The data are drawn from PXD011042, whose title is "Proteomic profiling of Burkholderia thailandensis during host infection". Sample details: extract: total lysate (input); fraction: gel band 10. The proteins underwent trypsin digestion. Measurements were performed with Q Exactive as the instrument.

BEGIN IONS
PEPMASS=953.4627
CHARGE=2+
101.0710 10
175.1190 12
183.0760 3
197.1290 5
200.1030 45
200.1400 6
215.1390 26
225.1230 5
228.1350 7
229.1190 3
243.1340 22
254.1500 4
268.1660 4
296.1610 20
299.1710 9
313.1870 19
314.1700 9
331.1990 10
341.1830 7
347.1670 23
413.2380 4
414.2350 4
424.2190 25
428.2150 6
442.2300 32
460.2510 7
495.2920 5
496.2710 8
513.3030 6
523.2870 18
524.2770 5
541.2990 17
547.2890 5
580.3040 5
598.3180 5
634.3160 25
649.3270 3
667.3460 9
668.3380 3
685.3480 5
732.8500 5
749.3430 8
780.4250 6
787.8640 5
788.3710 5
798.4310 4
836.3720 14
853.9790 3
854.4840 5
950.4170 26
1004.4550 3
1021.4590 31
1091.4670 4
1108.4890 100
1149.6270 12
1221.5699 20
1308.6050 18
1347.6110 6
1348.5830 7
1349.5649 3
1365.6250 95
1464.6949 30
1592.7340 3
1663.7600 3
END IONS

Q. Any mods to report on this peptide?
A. The answer is no.

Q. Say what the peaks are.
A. 175.1190 is y1 +R, 347.1670 is y3 +GD, 460.2510 is y4 +I, 547.2890 is y5 +S, 634.3160 is y6 +S, 749.3430 is y7 +D, 836.3720 is y8 +S, 950.4170 is y9 +N, 1021.4590 is y10 +A, 1108.4890 is y11 +S, 1221.5699 is y12 +I, 1308.6050 is y13 +S, 1365.6250 is y14 +G, 1464.6949 is y15 +V, 732.8500 is y15++, 243.1340 is b2 +EI, 314.1700 is b3 +A, 442.2300 is b4 +Q, 541.2990 is b5 +V, 598.3180 is b6 +G, 685.3480 is b7 +S, 798.4310 is b8 +I, 1091.4670 is y11-NH3, 1347.6110 is y14-H2O, 788.3710 is y16-NH3++, 225.1230 is b2-H2O, 296.1610 is b3-H2O, 424.2190 is b4-H2O, 523.2870 is b5-H2O, 524.2770 is b5-NH3, 580.3040 is b6-H2O, 667.3460 is b7-H2O, 780.4250 is b8-H2O, 215.1390 is a2, 414.2350 is a4, 513.3030 is a5, 200.1030 is int(AQ), 200.1400 is int(QV-CO), 228.1350 is int(QV), 299.1710 is int(AQV), 313.1870 is int(IAQ), 101.0710 is immonium Q

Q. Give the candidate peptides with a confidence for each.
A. EIAQVGSISANSDSSIGDR
Estimated confidence: 0.99
Alternatives: -

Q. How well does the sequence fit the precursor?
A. That is an error of +1.7 ppm, since the calculated m/z is 953.4611.